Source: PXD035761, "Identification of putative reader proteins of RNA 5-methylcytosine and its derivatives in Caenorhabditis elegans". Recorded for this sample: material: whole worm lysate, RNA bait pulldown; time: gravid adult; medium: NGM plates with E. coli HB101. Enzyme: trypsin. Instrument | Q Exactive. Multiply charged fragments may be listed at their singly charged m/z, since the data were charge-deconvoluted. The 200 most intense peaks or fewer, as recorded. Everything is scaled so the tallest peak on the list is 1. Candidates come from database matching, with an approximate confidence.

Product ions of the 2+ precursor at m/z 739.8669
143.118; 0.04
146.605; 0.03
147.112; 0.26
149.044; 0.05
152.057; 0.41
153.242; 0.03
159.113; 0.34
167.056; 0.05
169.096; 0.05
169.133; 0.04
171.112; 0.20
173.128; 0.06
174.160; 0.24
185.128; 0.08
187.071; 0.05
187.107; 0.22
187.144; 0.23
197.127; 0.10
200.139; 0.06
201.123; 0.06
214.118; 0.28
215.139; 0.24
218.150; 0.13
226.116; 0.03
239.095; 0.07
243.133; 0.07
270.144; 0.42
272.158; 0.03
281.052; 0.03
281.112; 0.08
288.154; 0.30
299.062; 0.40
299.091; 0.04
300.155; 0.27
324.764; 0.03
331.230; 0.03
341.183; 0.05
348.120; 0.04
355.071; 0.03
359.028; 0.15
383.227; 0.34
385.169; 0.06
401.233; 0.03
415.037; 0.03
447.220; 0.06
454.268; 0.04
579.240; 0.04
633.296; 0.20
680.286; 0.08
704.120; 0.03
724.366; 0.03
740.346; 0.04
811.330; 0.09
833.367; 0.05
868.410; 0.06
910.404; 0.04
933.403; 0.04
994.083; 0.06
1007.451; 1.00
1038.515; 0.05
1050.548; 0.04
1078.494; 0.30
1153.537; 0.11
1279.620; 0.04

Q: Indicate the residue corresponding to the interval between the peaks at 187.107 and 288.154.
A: A gap of 101.047 fits threonine (T), residue mass 101.048.

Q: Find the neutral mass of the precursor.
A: With 1.00728 as the proton mass, (m/z − 1.00728) × 2 = 1477.719 Da.

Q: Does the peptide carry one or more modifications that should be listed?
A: Nope.

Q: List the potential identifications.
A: SVTIAPVMTADDMK
P(correct): 0.99
Lower-ranked matches: none

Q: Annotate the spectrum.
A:
mz,ion
147.112,y1
159.113,a2
169.096,b2-H2O
169.133,int. PV-CO
173.128,int. VT-CO
185.128,int. IA
187.071,int. AD
187.107,b2
187.144,int. TI-CO
197.127,int. PV
201.123,int. VT
215.139,int. TI
270.144,b3-H2O
288.154,b3
383.227,b4-H2O
401.233,b4
454.268,b5-H2O
579.240,y5
680.286,y6
811.330,y7
910.404,y8
1007.451,y9
1078.494,y10

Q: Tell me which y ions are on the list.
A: y1, y5, y6, y7, y8, y9 and y10.